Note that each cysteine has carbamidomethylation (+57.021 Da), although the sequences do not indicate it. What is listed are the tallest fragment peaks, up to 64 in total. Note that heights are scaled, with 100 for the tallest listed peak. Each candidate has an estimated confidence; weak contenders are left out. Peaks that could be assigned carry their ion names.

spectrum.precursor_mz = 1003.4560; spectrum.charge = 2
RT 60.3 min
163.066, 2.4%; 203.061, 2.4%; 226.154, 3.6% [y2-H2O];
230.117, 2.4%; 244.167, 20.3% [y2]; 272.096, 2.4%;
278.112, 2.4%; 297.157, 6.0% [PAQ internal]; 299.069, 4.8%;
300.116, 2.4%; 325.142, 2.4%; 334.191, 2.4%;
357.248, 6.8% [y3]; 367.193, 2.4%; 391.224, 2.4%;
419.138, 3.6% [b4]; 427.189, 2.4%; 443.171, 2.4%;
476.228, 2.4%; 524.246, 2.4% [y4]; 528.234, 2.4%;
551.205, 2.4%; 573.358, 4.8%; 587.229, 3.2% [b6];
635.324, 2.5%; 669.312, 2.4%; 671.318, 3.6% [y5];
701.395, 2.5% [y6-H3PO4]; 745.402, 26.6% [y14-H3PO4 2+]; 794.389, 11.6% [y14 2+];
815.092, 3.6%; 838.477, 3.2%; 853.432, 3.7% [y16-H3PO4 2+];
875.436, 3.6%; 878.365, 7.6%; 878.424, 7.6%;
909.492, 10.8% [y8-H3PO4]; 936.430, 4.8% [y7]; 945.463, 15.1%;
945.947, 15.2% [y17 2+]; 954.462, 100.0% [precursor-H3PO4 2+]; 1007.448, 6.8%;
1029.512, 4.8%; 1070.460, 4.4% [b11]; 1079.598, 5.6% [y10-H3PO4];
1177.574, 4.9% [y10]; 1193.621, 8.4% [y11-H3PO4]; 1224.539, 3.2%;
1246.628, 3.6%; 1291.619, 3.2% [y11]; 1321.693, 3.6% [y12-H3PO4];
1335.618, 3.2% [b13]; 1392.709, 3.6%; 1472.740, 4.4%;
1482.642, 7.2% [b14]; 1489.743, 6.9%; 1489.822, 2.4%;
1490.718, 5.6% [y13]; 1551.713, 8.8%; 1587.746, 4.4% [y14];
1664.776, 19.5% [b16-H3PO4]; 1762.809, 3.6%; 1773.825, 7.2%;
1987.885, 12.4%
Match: DSSEPAQNGLAHQFS[+79.9663]LPK, probability 0.99
Modified residues: phosphorylation on S15 | Formula: C83H129N24O32P | Matched intensity: 65% | Bond coverage: 11 of 17 | Order not shown by the fragments: S2-E4, G9-A11, H12-Q13, P17-K18

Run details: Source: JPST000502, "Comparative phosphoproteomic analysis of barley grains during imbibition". Sample details: organism: Hordeum vulgare; strain: Golden Promise; material: embryo; extract: phosphopeptide enrichment (HAMMOC, titania). The sample was digested using trypsin. The mass spectrometer used for acquisition was TripleTOF 5600.